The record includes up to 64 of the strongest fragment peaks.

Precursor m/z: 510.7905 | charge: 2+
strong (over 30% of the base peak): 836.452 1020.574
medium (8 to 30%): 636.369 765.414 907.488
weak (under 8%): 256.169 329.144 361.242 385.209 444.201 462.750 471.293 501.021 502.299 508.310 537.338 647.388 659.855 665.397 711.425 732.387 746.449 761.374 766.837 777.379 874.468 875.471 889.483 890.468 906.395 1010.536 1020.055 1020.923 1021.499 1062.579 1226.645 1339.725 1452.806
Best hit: LAAEQFK(hib)K
Estimated confidence: 0.90
Other possibilities: none in contention
PTMs: hydroxyisobutyrylation on K7 | Formula: C47H77N11O14 | Explained intensity: 81% | Bonds covered: 7 of 7 | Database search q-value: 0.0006 | Protein's organism: Mus musculus | Precursor neutral mass: 1019.566 Da | Stretches of unproven order: none
Labelled peaks:
| m/z | ion |
|---|---|
| 256.17 | b3 |
| 329.14 | internal-AEQ |
| 361.24 | y2 |
| 385.21 | b4 |
| 508.31 | y3 |
| 636.37 | y4 |
| 765.41 | y5 |
| 836.45 | y6 |
| 874.47 | b7 |
| 889.48 | y7-H2O |
| 890.47 | y7-NH3 |
| 907.49 | y7 |
| 1020.57 | precursor |

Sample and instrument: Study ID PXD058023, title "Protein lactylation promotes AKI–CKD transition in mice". Sample: Mus musculus. The sample: material: kidney. The protease here was trypsin. Data acquired on timsTOF Pro. Charge deconvolution was applied to those fragments whose charge was readable.